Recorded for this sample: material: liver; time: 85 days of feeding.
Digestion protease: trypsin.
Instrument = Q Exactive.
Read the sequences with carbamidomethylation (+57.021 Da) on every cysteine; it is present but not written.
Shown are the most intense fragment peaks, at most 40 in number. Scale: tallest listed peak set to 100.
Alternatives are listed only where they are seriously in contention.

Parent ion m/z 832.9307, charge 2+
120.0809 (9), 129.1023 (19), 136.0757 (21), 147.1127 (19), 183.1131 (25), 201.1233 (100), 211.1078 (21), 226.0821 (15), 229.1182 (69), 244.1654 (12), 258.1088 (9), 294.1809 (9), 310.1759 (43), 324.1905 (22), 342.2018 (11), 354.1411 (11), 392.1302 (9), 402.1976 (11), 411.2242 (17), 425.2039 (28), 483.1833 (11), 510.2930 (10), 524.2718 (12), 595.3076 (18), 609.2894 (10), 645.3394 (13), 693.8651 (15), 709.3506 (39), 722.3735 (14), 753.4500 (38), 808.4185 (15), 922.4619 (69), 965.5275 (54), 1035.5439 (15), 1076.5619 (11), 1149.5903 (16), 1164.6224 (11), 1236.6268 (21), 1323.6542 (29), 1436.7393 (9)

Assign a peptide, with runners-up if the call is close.
EVLSSNINVNAVDYK
Probability: 0.99

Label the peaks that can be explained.
y1 = 147.1127; y2 = 310.1759; y3 = 425.2039; y4 = 524.2718; y5 = 595.3076; y6 = 709.3506; y7 = 808.4185; y8 = 922.4619; y9 = 1035.5439; y10 = 1149.5903; y11 = 1236.6268; y12 = 1323.6542; y13 = 1436.7393; b2 = 229.1182; b3 = 342.2018; y1-H2O = 129.1023; b2-H2O = 211.1078; b3-H2O = 324.1905; b4-H2O = 411.2242; a2 = 201.1233; internal-LSSN = 402.1976; immonium Y = 136.0757